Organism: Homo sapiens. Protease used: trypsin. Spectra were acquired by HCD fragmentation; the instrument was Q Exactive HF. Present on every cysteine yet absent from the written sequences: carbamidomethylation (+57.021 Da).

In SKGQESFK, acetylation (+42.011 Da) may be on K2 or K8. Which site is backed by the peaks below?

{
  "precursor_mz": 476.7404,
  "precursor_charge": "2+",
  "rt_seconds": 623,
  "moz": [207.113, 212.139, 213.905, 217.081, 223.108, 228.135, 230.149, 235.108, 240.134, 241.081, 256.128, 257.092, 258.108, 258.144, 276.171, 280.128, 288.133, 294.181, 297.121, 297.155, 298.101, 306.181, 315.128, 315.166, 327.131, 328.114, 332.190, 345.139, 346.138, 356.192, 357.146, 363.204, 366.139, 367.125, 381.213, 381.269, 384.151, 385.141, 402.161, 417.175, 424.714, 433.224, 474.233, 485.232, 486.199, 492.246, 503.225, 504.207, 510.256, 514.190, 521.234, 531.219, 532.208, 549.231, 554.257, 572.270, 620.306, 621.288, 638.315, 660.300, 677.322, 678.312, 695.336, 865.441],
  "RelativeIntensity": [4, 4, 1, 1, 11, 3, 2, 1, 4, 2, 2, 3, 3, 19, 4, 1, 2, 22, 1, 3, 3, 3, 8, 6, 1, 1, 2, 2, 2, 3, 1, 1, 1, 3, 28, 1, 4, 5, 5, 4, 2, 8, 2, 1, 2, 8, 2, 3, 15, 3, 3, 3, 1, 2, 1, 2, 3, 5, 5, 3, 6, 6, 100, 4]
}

SK(ac)GQESFK, modified at K2. When tested against y_2+ at 294.181, y_3+ at 381.213 and y_6+ at 695.336, the placement at K2 holds and the placement at K8 does not.

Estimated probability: 0.99
Peak annotations: 294.181 (y_2+) | 381.213 (y_3+) | 510.256 (y_4+) | 638.315 (y_5+) | 695.336 (y_6+) | 865.441 (y_7+) | 433.224 (y_7++) | 258.144 (b_2+) | 315.166 (b_3+) | 572.270 (b_5+) | 276.171 (y_2-H2O+) | 363.204 (y_3-H2O+) | 492.246 (y_4-H2O+) | 620.306 (y_5-H2O+) | 621.288 (y_5-NH3+) | 677.322 (y_6-H2O+) | 678.312 (y_6-NH3+) | 424.714 (y_7-NH3++) | 240.134 (b_2-H2O+) | 297.155 (b_3-H2O+) | 554.257 (b_5-H2O+) | 230.149 (a_2+) | 207.113 (internal SF-CO) | 217.081 (internal ES) | 228.135 (internal K(ac)G) | 235.108 (internal SF) | 258.108 (internal QE) | 297.121 (internal GQE-H2O) | 315.128 (internal GQE) | 327.131 (internal QES-H2O) | 345.139 (internal QES) | 356.192 (internal K(ac)GQ) | 402.161 (internal GQES) | 485.232 (internal K(ac)GQE)